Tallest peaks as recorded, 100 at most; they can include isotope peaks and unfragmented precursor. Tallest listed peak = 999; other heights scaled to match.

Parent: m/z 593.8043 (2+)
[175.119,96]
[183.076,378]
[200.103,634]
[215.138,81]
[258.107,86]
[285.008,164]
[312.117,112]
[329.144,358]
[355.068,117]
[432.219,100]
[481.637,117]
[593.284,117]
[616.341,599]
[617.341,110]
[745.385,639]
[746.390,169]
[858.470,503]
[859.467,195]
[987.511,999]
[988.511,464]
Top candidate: AQELEALQER
Confidence: high
Modified residues: none
Elemental formula: C49H83N15O19
Calculated mass: 1185.5990 Da
Precursor error: -4.1 ppm
Share of listed intensity explained: 90%
Backbone bonds with an ion: 6 of 9
Protein: Chromosome partition protein Smc (smc, Q9I3I6)
Position in protein: 653-662
Order taken from the database: A1-Q2, A6-L7, Q8-E9
Peak identities: y1 175.119 | y3 432.219 | y5 616.341 | y6 745.385 | y7 858.470 | y8 987.511 | b2 200.103 | b3 329.144 | b2-17 183.076 | b3-17 312.117 | int QE 258.107 | y5 iso1 617.341 | y6 iso1 746.390 | y7 iso1 859.467 | y8 iso1 988.511

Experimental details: The biological source of the sample is Pseudomonas aeruginosa PAO1. Recorded for this sample: material: cells; medium: M9 minimal medium; time: 16 h (mid-log phase). enzyme=trypsin. Instrument = Q Exactive.